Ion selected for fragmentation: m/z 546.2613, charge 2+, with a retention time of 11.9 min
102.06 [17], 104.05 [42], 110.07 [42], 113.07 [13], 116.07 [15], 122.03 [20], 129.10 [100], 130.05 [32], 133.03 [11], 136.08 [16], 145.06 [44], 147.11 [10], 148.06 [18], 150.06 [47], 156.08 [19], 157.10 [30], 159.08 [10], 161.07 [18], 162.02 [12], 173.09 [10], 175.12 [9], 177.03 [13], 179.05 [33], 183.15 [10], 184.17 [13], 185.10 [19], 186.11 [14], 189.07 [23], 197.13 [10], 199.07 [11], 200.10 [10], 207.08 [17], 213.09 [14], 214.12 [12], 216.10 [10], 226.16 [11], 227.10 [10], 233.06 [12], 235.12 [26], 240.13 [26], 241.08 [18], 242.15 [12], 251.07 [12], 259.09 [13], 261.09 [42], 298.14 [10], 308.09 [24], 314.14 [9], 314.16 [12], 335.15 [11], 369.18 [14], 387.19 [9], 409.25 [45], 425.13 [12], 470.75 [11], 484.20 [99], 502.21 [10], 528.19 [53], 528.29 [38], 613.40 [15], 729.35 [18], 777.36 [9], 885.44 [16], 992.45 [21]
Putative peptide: VGGTNDKGVGMG
How sure: 99%
Chemical formula: C43H74N14O17S
Theoretical neutral mass: 1090.5077 Da
Precursor error: +0.3 ppm
Explained intensity: 21%
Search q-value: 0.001
Source protein: Heme-binding protein 1 (Hebp1, Q9R257)
Residues: 66-77
Taxon: Mus musculus
Measured neutral mass: 1090.508 Da
Fragment assignments:
102.06 [17] unassigned, 104.05 [42] immonium M, 110.07 [42] unassigned, 113.07 [13] unassigned, 116.07 [15] unassigned, 122.03 [20] unassigned, 129.10 [100] a2, 130.05 [32] unassigned, 133.03 [11] unassigned, 136.08 [16] unassigned, 145.06 [44] unassigned, 147.11 [10] unassigned, 148.06 [18] unassigned, 150.06 [47] unassigned, 156.08 [19] unassigned, 157.10 [30] b2, 159.08 [10] unassigned, 161.07 [18] unassigned, 162.02 [12] unassigned, 173.09 [10] unassigned, 175.12 [9] unassigned, 177.03 [13] unassigned, 179.05 [33] unassigned, 183.15 [10] unassigned, 184.17 [13] unassigned, 185.10 [19] unassigned, 186.11 [14] unassigned, 189.07 [23] y2-H2O, 197.13 [10] unassigned, 199.07 [11] unassigned, 200.10 [10] unassigned, 207.08 [17] y2, 213.09 [14] unassigned, 214.12 [12] b3, 216.10 [10] unassigned, 226.16 [11] unassigned, 227.10 [10] unassigned, 233.06 [12] unassigned, 235.12 [26] unassigned, 240.13 [26] unassigned, 241.08 [18] unassigned, 242.15 [12] unassigned, 251.07 [12] unassigned, 259.09 [13] unassigned, 261.09 [42] unassigned, 298.14 [10] unassigned, 308.09 [24] unassigned, 314.14 [9] unassigned, 314.16 [12] unassigned, 335.15 [11] unassigned, 369.18 [14] unassigned, 387.19 [9] unassigned, 409.25 [45] unassigned, 425.13 [12] unassigned, 470.75 [11] unassigned, 484.20 [99] unassigned, 502.21 [10] unassigned, 528.19 [53] unassigned, 528.29 [38] unassigned, 613.40 [15] unassigned, 729.35 [18] b8, 777.36 [9] y8, 885.44 [16] b10, 992.45 [21] y11

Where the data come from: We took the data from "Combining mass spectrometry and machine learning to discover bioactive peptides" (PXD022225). This one is from Mus musculus. Undigested sample; no protease applied. The peptide ions were fragmented by HCD.